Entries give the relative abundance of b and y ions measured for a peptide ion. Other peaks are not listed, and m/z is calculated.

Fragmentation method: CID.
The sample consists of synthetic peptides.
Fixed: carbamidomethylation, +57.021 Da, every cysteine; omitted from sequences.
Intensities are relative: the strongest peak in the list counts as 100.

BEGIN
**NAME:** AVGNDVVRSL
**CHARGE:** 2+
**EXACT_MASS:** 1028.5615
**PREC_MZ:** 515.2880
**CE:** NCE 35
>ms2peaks
171.113(16) = b2|219.134(13) = y2|228.134(2) = b3|287.190(2) = y5^2
342.177(7) = b4|375.235(58) = y3|401.725(4) = y7^2|406.225(9) = b8^2
430.235(31) = y8^2|449.741(47) = b9^2|457.204(20) = b5|474.303(58) = y4
479.769(16) = y9^2|556.273(16) = b6|573.372(29) = y5|655.341(20) = b7
688.399(18) = y6|802.442(11) = y7|811.442(29) = b8|859.463(100) = y8
898.474(7) = b9
END

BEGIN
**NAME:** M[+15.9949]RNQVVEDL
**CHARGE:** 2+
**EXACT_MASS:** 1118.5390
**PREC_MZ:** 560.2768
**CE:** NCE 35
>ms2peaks
247.129(17) = y2|304.144(2) = b2|323.160(3) = b5^2|372.695(11) = b6^2
376.171(20) = y3|418.187(1) = b3|437.216(12) = b7^2|475.240(23) = y4
486.759(12) = y8^2|494.729(100) = b8^2|546.245(8) = b4|574.308(2) = y5
645.314(41) = b5|702.367(2) = y6|744.382(73) = b6|816.410(3) = y7
873.425(41) = b7|988.452(7) = b8
END

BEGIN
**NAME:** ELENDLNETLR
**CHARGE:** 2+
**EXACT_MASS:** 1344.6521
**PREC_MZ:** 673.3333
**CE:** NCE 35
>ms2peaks
243.134(4) = b2|288.203(18) = y2|372.177(5) = b3|389.251(56) = y3
486.219(3) = b4|487.749(8) = y8^2|518.293(51) = y4|552.270(19) = y9^2
601.246(8) = b5|608.812(6) = y10^2|632.336(100) = y5|714.330(6) = b6
745.420(48) = y6|828.373(4) = b7|860.447(38) = y7|957.416(12) = b8
974.490(48) = y8|1058.464(3) = b9|1103.533(23) = y9|1171.548(6) = b10
1216.617(2) = y10
END

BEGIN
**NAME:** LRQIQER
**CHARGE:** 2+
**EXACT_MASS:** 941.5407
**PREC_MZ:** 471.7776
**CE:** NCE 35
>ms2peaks
175.119(54) = y1|270.192(20) = b2|304.162(10) = y2|320.200(3) = b5^2
337.185(2) = y5^2|384.722(2) = b6^2|398.251(18) = b3|415.236(22) = y6^2
432.220(27) = y3|511.335(26) = b4|545.304(29) = y4|639.394(42) = b5
673.363(80) = y5|768.436(100) = b6
END

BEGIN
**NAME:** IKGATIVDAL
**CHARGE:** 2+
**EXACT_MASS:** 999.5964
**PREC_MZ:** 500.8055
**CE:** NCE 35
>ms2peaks
203.139(18) = y2|242.186(10) = b2|292.692(1) = b6^2|299.208(4) = b3
318.166(22) = y3|342.226(5) = b7^2|370.245(19) = b4|399.740(34) = b8^2
417.234(30) = y4|435.258(49) = b9^2|444.263(15) = y9^2|471.293(23) = b5
530.318(10) = y5|584.377(60) = b6|631.366(17) = y6|683.445(100) = b7
702.403(3) = y7|759.425(18) = y8|798.472(50) = b8|869.509(94) = b9
887.520(9) = y9
END

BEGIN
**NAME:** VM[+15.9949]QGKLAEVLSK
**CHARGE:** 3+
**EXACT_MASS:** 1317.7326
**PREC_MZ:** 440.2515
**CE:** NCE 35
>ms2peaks
147.113(2) = y1|223.652(1) = y4^2|234.145(8) = y2|247.111(16) = b2
280.647(3) = b5^2|323.692(13) = y6^2|337.189(8) = b6^2|347.229(11) = y3
372.707(14) = b7^2|375.170(4) = b3|380.234(11) = y7^2|432.191(3) = b4
444.282(2) = y8^2|446.297(13) = y4|472.792(16) = y9^2|486.763(9) = b9^2
536.822(63) = y10^2|543.305(4) = b10^2|560.286(12) = b5|575.340(33) = y5
586.821(8) = b11^2|610.339(100) = y11^2|646.377(24) = y6|673.370(5) = b6
744.407(2) = b7|759.461(7) = y7|873.450(3) = b8|972.518(2) = b9
END

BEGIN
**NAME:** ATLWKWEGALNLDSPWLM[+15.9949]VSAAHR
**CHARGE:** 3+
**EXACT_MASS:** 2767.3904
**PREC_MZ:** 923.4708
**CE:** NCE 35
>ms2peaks
300.679(3) = b5^2|312.178(7) = y2|383.215(10) = y3|394.198(3) = y7^2
450.740(3) = y8^2|454.252(21) = y4|472.255(16) = b4|486.751(3) = b8^2
522.269(2) = b9^2|541.284(34) = y5|543.779(10) = y9^2|578.811(5) = b10^2
592.306(60) = y10^2|600.350(12) = b5|635.833(74) = b11^2|640.353(33) = y6
692.375(10) = b12^2|693.335(12) = y12^2|749.888(14) = b13^2|786.430(16) = b6
787.388(50) = y7|793.404(29) = b14^2|806.899(19) = y14^2|841.930(16) = b15^2
863.441(17) = y15^2|898.959(24) = y16^2|900.472(41) = y8|915.472(52) = b7
934.970(5) = b16^2|972.494(14) = b8|991.991(21) = y18^2|1043.531(24) = b9
1065.030(14) = b18^2|1085.031(100) = y19^2|1086.551(34) = y9|1114.564(16) = b19^2
1149.078(10) = y20^2|1156.615(26) = b10|1158.080(24) = b20^2|1183.604(48) = y10
1242.118(5) = y21^2|1270.658(31) = b11|1297.647(22) = b23^2|1298.660(17) = y22^2
1383.742(5) = b12|1385.663(24) = y12|1498.769(29) = b13|1585.801(14) = b14
1868.933(3) = b16
END